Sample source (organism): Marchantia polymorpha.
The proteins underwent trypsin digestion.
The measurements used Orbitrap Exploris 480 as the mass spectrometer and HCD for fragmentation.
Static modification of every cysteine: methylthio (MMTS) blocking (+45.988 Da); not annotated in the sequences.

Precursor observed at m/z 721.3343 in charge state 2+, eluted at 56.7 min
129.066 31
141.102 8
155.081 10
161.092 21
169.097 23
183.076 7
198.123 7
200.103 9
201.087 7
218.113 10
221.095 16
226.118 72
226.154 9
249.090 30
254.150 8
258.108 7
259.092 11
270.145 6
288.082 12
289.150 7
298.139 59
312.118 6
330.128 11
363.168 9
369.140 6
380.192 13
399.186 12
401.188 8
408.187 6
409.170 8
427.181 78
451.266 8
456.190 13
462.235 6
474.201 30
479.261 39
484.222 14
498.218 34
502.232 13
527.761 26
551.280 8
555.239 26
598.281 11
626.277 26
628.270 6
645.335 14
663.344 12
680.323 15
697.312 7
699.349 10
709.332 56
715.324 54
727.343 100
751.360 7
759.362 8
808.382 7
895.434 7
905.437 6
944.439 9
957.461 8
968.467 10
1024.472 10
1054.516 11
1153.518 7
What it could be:
1. M(ox)TPQPGVPAEEAGAA 0.99
Modified residues: oxidation on M1
Elemental formula: C60H96N16O23S
Calculated mass: 1440.6555 Da
Explained intensity: 61%
Bonds covered: 9 of 14
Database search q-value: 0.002
Measured neutral mass: 1440.654 Da
Residues the ladder does not order: M1-T2, P3-Q4, P5-G6, P8-A9
Peak identities: 727.343 -> b7, 427.181 -> internal-PAEE, 298.139 -> internal-PAE, 709.332 -> b7-H2O, 715.324 -> y8, 479.261 -> internal-PQPGV, 498.218 -> internal-PAEEA, 249.090 -> b2, 474.201 -> b4, 555.239 -> internal-PAEEAG, 161.092 -> y2, 221.095 -> a2, 380.192 -> internal-PQPG, 456.190 -> b4-H2O, 663.344 -> b7-CH4SO, 330.128 -> internal-AEE, 218.113 -> y3, 968.467 -> y11, 699.349 -> a7, 1024.472 -> b10, 200.103 -> y3-H2O, 551.280 -> internal-PGVPAE, 254.150 -> internal-PGV, 895.434 -> b9, 1153.518 -> b11, 697.312 -> y8-H2O, 289.150 -> y4, 258.108 -> internal-EAG, 628.270 -> b6, 312.118 -> internal-AEE-H2O